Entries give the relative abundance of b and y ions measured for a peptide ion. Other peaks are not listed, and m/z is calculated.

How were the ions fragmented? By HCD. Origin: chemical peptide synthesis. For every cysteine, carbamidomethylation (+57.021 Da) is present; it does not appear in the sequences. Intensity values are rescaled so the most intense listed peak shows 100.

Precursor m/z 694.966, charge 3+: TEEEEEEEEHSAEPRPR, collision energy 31
-----
231.098:42 <b2>
263.166:10 <y4^2>
360.140:9 <b3>
475.252:8 <y8^2>
525.326:14 <y4>
604.294:10 <y10^2>
668.816:18 <y11^2>
733.337:33 <y12^2>
797.858:32 <y13^2>
862.380:43 <y14^2>
926.901:100 <y15^2>
991.422:10 <y16^2>
-----

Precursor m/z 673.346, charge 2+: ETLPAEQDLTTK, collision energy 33
-----
147.113:4 <y1>
231.098:20 <b2>
248.160:6 <y2>
344.182:2 <b3>
349.208:8 <y3>
417.714:1 <y7^2>
453.232:1 <y8^2>
462.292:9 <y4>
501.759:100 <y9^2>
558.301:10 <y10^2>
577.319:7 <y5>
641.314:1 <b6>
705.378:9 <y6>
834.420:18 <y7>
884.400:1 <b8>
905.457:21 <y8>
1002.510:81 <y9>
1115.594:4 <y10>
-----

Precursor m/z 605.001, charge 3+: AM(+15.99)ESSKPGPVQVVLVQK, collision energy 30
-----
147.113:14 <y1>
219.080:43 <b2>
244.166:4 <y4^2>
275.171:14 <y2>
348.122:14 <b3>
374.240:13 <y3>
435.154:4 <b4>
487.324:12 <y4>
505.324:2 <y9^2>
564.771:5 <b11^2>
582.361:23 <y11^2>
586.392:18 <y5>
614.306:6 <b12^2>
646.408:7 <y12^2>
650.281:2 <b6>
685.461:18 <y6>
689.924:14 <y13^2>
733.440:43 <y14^2>
797.962:100 <y15^2>
804.356:2 <b8>
813.519:12 <y7>
871.479:2 <y16^2>
912.588:2 <y8>
1000.477:3 <b10>
1066.662:2 <y10>
1163.715:32 <y11>
-----